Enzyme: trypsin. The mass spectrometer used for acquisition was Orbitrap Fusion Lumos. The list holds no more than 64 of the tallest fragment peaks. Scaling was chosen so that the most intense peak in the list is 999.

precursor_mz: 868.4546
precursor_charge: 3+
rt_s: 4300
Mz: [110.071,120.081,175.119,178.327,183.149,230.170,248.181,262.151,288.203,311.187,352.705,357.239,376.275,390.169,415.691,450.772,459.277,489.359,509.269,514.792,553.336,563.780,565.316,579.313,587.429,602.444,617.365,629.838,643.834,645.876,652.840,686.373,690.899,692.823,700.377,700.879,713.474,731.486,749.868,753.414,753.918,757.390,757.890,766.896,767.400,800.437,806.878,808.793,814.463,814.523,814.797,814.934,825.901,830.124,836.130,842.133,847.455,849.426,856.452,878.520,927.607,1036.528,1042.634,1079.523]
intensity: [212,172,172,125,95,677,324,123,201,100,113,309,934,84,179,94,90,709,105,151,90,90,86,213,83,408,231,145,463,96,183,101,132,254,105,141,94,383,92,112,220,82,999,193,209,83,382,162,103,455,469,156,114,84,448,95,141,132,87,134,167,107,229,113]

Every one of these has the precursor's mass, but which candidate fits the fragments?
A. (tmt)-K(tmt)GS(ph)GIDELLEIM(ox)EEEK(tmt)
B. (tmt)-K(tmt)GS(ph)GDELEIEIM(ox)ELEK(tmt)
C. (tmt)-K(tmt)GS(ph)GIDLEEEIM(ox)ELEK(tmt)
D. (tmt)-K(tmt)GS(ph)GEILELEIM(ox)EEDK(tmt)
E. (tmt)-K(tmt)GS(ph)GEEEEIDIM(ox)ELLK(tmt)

E, sequence (tmt)-K(tmt)GS(ph)GEEEEIDIM(ox)ELLK(tmt). Match counts for b and y ions: 3 for A, 2 for B, 2 for C, 2 for D and 9 for E.

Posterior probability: 0.99
Fragment assignments: 376.275 (y1 +K(tmt)) | 489.359 (y2 +L) | 602.444 (y3 +L) | 731.486 (y4 +E) | 878.520 (y5 +M(ox)) | 587.429 (b1 +(tmt)-K(tmt)) | 563.780 (b6 2+) | 692.823 (b8 2+ +EE) | 806.878 (b10 2+ +ID) | 814.523 (y5-CH4SO) | 927.607 (y6-CH4SO) | 1042.634 (y7-CH4SO) | 713.474 (b3-H3PO4) | 357.239 (b3-H3PO4 2+) | 514.792 (b6-H3PO4 2+) | 579.313 (b7-H3PO4 2+) | 643.834 (b8-H3PO4 2+) | 700.377 (b9-H3PO4 2+) | 757.890 (b10-H3PO4 2+) | 390.169 (int IM(ox)E) | 230.170 (cleaved tag) | 700.879 (b9-H3PO4 2+ isotope)